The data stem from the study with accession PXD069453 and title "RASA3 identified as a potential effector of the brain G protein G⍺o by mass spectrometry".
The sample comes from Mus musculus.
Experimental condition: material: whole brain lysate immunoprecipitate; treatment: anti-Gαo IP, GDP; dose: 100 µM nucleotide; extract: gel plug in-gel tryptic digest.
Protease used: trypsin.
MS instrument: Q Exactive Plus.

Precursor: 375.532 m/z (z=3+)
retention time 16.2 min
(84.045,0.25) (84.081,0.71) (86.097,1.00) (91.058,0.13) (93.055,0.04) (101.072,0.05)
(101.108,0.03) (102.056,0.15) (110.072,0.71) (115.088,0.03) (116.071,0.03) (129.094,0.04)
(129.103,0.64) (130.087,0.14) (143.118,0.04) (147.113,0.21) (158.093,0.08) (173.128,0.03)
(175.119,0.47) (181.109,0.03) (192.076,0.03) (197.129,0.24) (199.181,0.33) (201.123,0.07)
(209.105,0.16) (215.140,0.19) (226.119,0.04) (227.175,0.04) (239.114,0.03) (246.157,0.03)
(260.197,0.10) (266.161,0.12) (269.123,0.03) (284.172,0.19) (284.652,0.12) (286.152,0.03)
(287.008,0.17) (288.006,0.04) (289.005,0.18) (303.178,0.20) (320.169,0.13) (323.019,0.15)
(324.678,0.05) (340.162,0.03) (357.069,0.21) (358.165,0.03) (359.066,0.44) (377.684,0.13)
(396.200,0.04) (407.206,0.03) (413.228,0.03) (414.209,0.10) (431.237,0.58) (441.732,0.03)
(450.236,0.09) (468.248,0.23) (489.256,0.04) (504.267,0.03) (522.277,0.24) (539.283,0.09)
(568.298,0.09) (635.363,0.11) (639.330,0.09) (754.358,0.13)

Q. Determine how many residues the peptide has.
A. The peptide is 9 residues long.

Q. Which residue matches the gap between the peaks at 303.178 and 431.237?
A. The residue matching the gap of 128.059 is glutamine (Q), residue mass 128.059.

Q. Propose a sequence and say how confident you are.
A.
1. ELKDAHQQR [99%]

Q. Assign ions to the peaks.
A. 84.045 imm(E-H2O); 84.081 imm(K-NH3); 86.097 imm(L/I); 101.072 imm(Q); 101.108 imm(K); 102.056 a1; 110.072 imm(H); 158.093 y1-NH3; 175.119 y1; 181.109 internal AH-CO; 209.105 internal AH; 215.140 a2; 284.652 y4++; 286.152 y2-NH3; 303.178 y2; 320.169 y5++; 377.684 y6++; 413.228 y3-H2O; 414.209 y3-NH3; 431.237 y3; 441.732 y7++; 468.248 b4-H2O; 539.283 b5-H2O; 568.298 y4; 639.330 y5; 754.358 y6